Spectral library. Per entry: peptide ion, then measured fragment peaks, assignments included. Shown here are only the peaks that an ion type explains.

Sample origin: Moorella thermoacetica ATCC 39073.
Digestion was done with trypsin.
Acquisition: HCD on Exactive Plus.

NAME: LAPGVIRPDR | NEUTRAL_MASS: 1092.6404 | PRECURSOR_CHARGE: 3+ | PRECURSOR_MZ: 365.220
mass/charge Rel. Int. % Ion
===================================
86.10       100         immonium L/I
112.09      4           immonium R-NH3
127.09      2           internal-PG-CO
155.08      8           internal-PG
157.13      31          a2
158.09      2           y1-NH3
175.12      27          y1
185.13      15          b2
254.15      3           internal-PGV
303.85      30          y8³⁺
328.70      2           y5²⁺
378.23      4           y6²⁺
387.20      4           y3
406.74      43          y7²⁺
446.75      8           y8-NH3²⁺
455.27      56          y8²⁺
490.78      9           y9²⁺
523.33      2           internal-PGVIR
526.28      2           y4-NH3
639.36      3           y5-NH3
795.44      3           y7-NH3
Match probability: 0.99

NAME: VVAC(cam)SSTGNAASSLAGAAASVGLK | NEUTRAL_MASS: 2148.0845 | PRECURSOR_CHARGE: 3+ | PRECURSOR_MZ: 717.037
mass/charge Rel. Int. % Ion
===================================
157.13      14          internal-LA-CO
159.08      6           internal-TG
171.11      7           internal-VA
171.15      39          a2
173.13      13          internal-SL-CO
185.13      9           internal-LA
199.14      33          b2
201.12      16          internal-SL
242.15      5           internal-LAG
270.18      10          b3
317.22      20          y3
416.29      10          y4
430.21      7           b4
503.32      18          y5
574.36      18          y6
645.39      23          y7
773.45      100         y9
844.49      74          y10
876.38      18          b9
947.42      24          b10
957.57      10          y11
1018.47     8           b11
1044.61     6           y12
1131.64     10          y13
1174.51     10          b13-H2O
Match probability: 0.99

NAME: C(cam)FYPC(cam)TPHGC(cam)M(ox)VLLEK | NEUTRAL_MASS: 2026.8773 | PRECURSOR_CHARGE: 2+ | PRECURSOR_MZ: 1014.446
mass/charge Rel. Int. % Ion
===================================
147.11      11          y1
230.10      6           internal-PC(cam)-CO
258.09      15          internal-PC(cam)
258.14      17          y2-H2O
276.16      16          y2
280.11      91          a2
308.11      100         b2
341.13      5           internal-PC(cam)T-H2O
359.14      17          internal-PC(cam)T
389.24      18          y3
443.17      9           a3
453.16      3           b3-H2O
471.17      49          b3
502.32      11          y4
593.25      5           internal-PC(cam)TPH
600.30      3           y10²⁺
601.39      4           y5
747.36      29          y13-CH4SO²⁺
779.36      34          y13²⁺
828.89      8           y14-CH4SO²⁺
860.89      9           y14²⁺
901.48      10          y8-CH4SO
965.48      11          y8
982.45      7           prec-CH4SO²⁺
1038.54     5           y9-CH4SO
1102.54     5           y9
1135.59     25          y10-CH4SO
1199.59     33          y10
1236.64     6           y11-CH4SO
1300.63     6           y11
1396.66     4           y12-CH4SO
1460.67     4           y12
1493.72     37          y13-CH4SO
1557.72     35          y13
1656.78     4           y14-CH4SO
Match probability: 0.99

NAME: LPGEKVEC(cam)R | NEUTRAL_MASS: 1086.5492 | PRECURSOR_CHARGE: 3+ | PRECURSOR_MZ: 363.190
mass/charge Rel. Int. % Ion
===================================
84.04       9           immonium E-H2O
84.08       33          immonium K-NH3
86.10       100         immonium L/I
102.06      6           immonium E
112.09      3           immonium R-NH3
127.09      4           internal-PG-CO
155.08      13          internal-PG
158.09      3           y1-NH3
159.08      4           internal-GE-CO
175.12      14          y1
183.15      3           a2
187.07      2           internal-GE
284.12      8           internal-PGE
325.49      54          y8³⁺
335.15      16          y2
337.67      3           y5-NH3²⁺
346.18      11          y5²⁺
401.70      4           y6-H2O²⁺
412.22      4           internal-PGEK
430.21      2           y7-H2O²⁺
439.21      32          y7²⁺
464.19      16          y3
487.74      45          y8²⁺
563.26      18          y4
691.35      12          y5
820.39      5           y6
877.42      10          y7
Match probability: 0.99

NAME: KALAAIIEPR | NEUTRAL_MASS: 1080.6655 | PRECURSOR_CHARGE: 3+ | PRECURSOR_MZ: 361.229
mass/charge Rel. Int. % Ion
===================================
84.04       7           immonium E-H2O
84.08       28          immonium K-NH3
86.10       100         immonium L/I
102.06      6           immonium E
112.09      3           immonium R-NH3
158.09      4           y1-NH3
175.12      24          y1
192.10      2           y3-H2O²⁺
215.14      6           internal-IE-CO
243.13      2           internal-IE
255.15      4           y2-NH3
256.17      2           internal-ALA
272.17      34          y2
383.20      3           y3-H2O
384.26      4           b4
401.21      6           y3
455.30      15          b5
514.30      14          y4
568.38      5           b6
Match probability: 0.99